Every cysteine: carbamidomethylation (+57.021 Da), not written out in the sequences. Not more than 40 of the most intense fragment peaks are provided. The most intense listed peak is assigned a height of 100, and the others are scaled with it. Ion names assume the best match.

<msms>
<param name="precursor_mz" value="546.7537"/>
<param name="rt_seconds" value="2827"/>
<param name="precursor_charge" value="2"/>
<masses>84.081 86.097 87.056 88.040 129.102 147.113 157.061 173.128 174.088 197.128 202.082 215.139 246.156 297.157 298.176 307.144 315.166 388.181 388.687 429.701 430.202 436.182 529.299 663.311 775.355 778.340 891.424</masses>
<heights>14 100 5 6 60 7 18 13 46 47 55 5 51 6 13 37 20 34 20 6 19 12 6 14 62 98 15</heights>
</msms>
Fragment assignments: 147.113 [y1+] | 307.144 [y2+] | 436.182 [y3+] | 663.311 [y6+] | 778.340 [y7+] | 891.424 [y8+] | 202.082 [b2+] | 315.166 [b3+] | 129.102 [y1-H2O+] | 297.157 [b3-H2O+] | 87.056 [a1+] | 174.088 [a2+] | 84.081 [Imm-K-NH3] | 86.097 [Imm-L/I]
Best candidate: NSLN(+0.98)GAVECK [99%]
Mods: deamidation on N4; Formula: C43H73N13O18S; Monoisotopic mass: 1091.4917 Da; Mass error: +1.0 ppm; Matched intensity: 62%; Backbone bonds with an ion: 6 of 9; Organism: Pseudomonas putida; Stretches of unproven order: N1-S2, G5-V7

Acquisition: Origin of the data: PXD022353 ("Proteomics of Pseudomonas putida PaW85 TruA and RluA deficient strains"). Sample species: Pseudomonas putida KT2440. Experimental condition: strain: PaW85 (KT2440 isogenic); material: whole cells; genotype: truA deletion; medium: M9 glucose + casamino acids; time: mid-log phase. The digest was prepared with trypsin. The instrument was LTQ Orbitrap XL.